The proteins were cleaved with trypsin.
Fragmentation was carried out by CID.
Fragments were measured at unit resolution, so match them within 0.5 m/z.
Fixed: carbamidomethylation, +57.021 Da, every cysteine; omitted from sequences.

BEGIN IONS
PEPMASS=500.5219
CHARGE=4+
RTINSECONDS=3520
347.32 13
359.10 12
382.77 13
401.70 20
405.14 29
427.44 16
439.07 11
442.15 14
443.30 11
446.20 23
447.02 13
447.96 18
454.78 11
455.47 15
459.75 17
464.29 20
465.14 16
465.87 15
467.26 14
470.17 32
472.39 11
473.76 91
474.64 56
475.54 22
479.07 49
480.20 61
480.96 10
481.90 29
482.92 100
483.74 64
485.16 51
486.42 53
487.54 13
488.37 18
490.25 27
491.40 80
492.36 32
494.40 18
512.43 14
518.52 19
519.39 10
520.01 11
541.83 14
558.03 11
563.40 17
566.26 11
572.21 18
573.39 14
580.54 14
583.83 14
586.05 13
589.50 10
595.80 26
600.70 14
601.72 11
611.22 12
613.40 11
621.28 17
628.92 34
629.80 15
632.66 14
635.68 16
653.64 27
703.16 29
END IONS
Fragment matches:
446.20 y4
485.16 b8 2+
541.83 b9 2+
595.80 y10 2+
Suggested sequence: HRSTIVDCLKDLDVSIK (probable)
Formula: C85H147N25O28S; Monoisotopic mass: 1998.0568 Da; Mass error: +0.8 ppm; Bond coverage: 4 of 16; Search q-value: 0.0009; Neutral mass: 1998.058 Da; Stretches of unproven order: H1-D7, K10-D13, V14-K17